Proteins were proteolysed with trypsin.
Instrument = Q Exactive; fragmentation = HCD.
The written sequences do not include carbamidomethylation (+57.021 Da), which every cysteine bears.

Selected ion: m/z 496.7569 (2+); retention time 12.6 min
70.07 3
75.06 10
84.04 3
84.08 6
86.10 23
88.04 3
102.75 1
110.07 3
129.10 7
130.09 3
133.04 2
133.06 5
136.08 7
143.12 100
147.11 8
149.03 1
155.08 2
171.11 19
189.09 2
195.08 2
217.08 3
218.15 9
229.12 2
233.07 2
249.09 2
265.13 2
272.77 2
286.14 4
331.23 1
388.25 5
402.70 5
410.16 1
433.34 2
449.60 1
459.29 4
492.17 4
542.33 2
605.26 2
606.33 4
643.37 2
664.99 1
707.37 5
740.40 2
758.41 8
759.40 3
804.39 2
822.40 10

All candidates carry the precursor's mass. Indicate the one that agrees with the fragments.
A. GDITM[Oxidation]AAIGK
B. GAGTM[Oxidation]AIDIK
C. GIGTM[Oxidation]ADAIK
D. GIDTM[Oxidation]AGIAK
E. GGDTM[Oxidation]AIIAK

Choice D, GIDTM[Oxidation]AGIAK.

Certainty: 99%
Fragment annotation:
immonium K-NH3: 84.08
immonium L/I: 86.10
immonium D: 88.04
y1-H2O: 129.10
y1-NH3: 130.09
a2: 143.12
y1: 147.11
b2: 171.11
int. DT-CO: 189.09
int. DT: 217.08
y2: 218.15
int. ID: 229.12
int. TM[Oxidation]: 249.09
b3: 286.14
y3: 331.23
y4: 388.25
y8-H2O++: 402.70
y5: 459.29
y6-CH4SO: 542.33
b6: 605.26
y6: 606.33
y7: 707.37
y8-CH4SO: 758.41
y8-H2O: 804.39
y8: 822.40